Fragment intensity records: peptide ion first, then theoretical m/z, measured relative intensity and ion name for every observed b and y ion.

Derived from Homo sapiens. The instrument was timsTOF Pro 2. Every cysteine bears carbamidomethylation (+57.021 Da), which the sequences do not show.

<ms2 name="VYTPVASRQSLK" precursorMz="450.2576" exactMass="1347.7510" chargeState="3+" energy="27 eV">
<mz_array>263.139 493.293 543.817 625.349 718.421 789.458 888.526 985.579</mz_array>
<intensity_array>63.9 100.0 82.7 79.6 45.0 58.6 57.6 45.6</intensity_array>
<ion>"b_2" "y_9++" "y_10++" "y_11++" "y_6" "y_7" "y_8" "y_9"</ion>
</ms2>

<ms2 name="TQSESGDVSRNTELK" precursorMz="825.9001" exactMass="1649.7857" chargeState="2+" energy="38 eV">
<mz_array>260.197 490.287 705.269 804.337 946.532 1118.580 1205.612 1334.655 1391.603 1421.687</mz_array>
<intensity_array>71.0 85.1 46.5 23.7 100.0 39.5 69.3 51.8 47.4 21.9</intensity_array>
<ion>"y_2" "y_4" "b_7" "b_8" "y_8" "y_10" "y_11" "y_12" "b_13" "y_13"</ion>
</ms2>

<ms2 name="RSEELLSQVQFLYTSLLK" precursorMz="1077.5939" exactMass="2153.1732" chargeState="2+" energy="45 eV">
<mz_array>460.313 724.424 815.426 943.484 1042.553 1170.611 1317.680</mz_array>
<intensity_array>46.7 37.5 13.8 100.0 25.0 79.0 6.6</intensity_array>
<ion>"y_4" "y_6" "b_7" "b_8" "b_9" "b_10" "b_11"</ion>
</ms2>

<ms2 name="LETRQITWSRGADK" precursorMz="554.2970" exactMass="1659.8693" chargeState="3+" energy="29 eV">
<mz_array>243.134 314.674 333.177 371.216 390.198 410.209 421.740 460.733 500.283 517.275 546.299 581.304 628.341 633.331 659.355 664.857 700.376 709.879 741.425 757.889 774.400 819.411 842.473 920.458 1028.552 1161.601</mz_array>
<intensity_array>52.9 28.1 23.0 9.2 28.4 39.9 42.5 9.5 35.4 25.3 26.4 38.8 35.1 56.9 20.4 48.3 34.2 48.3 24.1 100.0 60.1 13.8 53.5 23.6 23.0 17.2</intensity_array>
<ion>"b_2" "b_5++" "y_3" "b_6++" "y_4" "y_7++" "b_7++" "y_8++" "b_4" "y_9++" "y_5" "y_10++" "b_5" "y_6" "y_11++" "b_11++" "b_12++" "y_12++" "b_6" "b_13++" "y_13++" "y_7" "b_7" "y_8" "b_8" "y_10"</ion>
</ms2>

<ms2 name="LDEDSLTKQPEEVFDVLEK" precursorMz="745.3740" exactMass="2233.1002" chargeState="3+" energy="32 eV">
<mz_array>276.155 358.161 425.239 473.188 488.308 515.756 560.220 602.808 603.335 628.804 666.838 673.304 693.325 730.885 742.859 750.403 774.352 781.409 837.951 849.472 881.467 902.447 938.981 978.514 1003.502 1030.505 1044.505 1061.015 1107.557 1127.558 1204.610 1256.600 1332.668</mz_array>
<intensity_array>40.1 41.2 47.7 39.3 24.4 90.8 21.0 70.2 25.6 46.6 59.5 29.0 39.7 43.9 30.9 28.6 40.5 19.5 16.4 41.2 67.9 16.4 51.5 28.2 100.0 25.6 29.4 25.2 27.1 22.5 19.1 17.9 3.4</intensity_array>
<ion>"y_2" "b_3" "y_7++" "b_4" "y_4" "b_9++" "b_5" "y_10++" "y_5" "b_11++" "y_11++" "b_6" "b_12++" "y_12++" "b_13++" "y_6" "b_7" "y_13++" "y_14++" "y_7" "y_15++" "b_8" "y_16++" "y_8" "y_17++" "b_9" "b_18++" "y_18++" "y_9" "b_10" "y_10" "b_11" "y_11"</ion>
</ms2>

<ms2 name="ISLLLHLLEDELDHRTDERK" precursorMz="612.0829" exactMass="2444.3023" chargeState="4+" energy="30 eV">
<mz_array>314.207 427.292 432.257 471.249 585.305 638.861 649.826 677.434 707.339 771.861 828.403 884.945 941.491 953.474 1010.016 1147.672 1276.715</mz_array>
<intensity_array>43.5 28.2 44.0 54.6 100.0 77.8 46.8 30.6 47.7 53.7 65.7 36.6 54.6 53.2 56.9 40.7 27.3</intensity_array>
<ion>"b_3" "b_4" "y_3" "y_7++" "y_9++" "b_11++" "y_10++" "b_6" "y_11++" "y_12++" "y_13++" "y_14++" "y_7" "y_15++" "y_16++" "b_10" "b_11"</ion>
</ms2>

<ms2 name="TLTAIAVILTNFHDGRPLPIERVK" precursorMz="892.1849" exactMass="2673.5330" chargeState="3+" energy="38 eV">
<mz_array>500.308 571.345 670.413 741.462 783.497 889.987 946.529 1003.071 1088.124 1510.826</mz_array>
<intensity_array>86.8 52.2 36.8 7.4 39.7 100.0 82.4 61.0 19.1 8.1</intensity_array>
<ion>"b_5" "b_6" "b_7" "y_6" "b_8" "y_15++" "y_16++" "y_17++" "y_19++" "b_14"</ion>
</ms2>

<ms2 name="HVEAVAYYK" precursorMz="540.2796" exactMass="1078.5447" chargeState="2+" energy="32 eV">
<mz_array>237.135 310.176 366.177 437.214 473.239 536.283 544.277 607.320 643.345 714.382 770.383 843.425 933.446 942.493</mz_array>
<intensity_array>22.9 35.1 11.8 27.5 15.1 30.2 23.6 100.0 17.7 14.4 8.3 57.8 15.7 20.5</intensity_array>
<ion>"b_2" "y_2" "b_3" "b_4" "y_3" "b_5" "y_4" "b_6" "y_5" "y_6" "b_7" "y_7" "b_8" "y_8"</ion>
</ms2>